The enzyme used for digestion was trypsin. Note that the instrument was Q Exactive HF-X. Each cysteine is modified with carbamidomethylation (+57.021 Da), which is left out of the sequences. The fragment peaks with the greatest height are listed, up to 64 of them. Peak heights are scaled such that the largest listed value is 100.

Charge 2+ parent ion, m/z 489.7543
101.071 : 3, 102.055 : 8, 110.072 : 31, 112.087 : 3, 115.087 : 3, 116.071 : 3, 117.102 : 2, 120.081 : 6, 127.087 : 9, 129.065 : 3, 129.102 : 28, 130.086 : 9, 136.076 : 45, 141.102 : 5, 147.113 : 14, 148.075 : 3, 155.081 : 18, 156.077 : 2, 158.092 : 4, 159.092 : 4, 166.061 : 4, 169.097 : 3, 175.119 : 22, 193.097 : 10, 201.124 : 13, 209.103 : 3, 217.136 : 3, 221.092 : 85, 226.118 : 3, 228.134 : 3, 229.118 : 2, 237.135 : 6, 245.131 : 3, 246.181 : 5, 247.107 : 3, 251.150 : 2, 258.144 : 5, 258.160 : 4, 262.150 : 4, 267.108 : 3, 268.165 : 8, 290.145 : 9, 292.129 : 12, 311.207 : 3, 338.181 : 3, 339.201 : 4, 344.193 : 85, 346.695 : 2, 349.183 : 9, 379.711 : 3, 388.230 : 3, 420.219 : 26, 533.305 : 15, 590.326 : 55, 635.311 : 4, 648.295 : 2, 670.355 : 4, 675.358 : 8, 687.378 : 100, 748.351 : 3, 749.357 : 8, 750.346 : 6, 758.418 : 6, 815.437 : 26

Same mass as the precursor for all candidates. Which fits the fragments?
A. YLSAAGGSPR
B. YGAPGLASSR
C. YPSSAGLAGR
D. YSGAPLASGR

YGAPGLASSR, choice B.

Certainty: confident
Assigned peaks: 101.071 internal GA-CO, 112.087 Imm-R-NH3, 127.087 internal PG-CO, 129.065 internal GA, 136.076 Imm-Y, 141.102 internal AP-CO, 155.081 internal PG, 158.092 y1-NH3, 169.097 internal AP, 175.119 y1, 193.097 a2, 221.092 b2, 226.118 internal GAP, 262.150 y2, 268.165 internal PGL, 292.129 b3, 339.201 internal APGL, 344.193 y7 2+, 349.183 y3, 379.711 y8 2+, 420.219 y4, 533.305 y5, 590.326 y6, 670.355 y7-NH3, 687.378 y7, 758.418 y8, 815.437 y9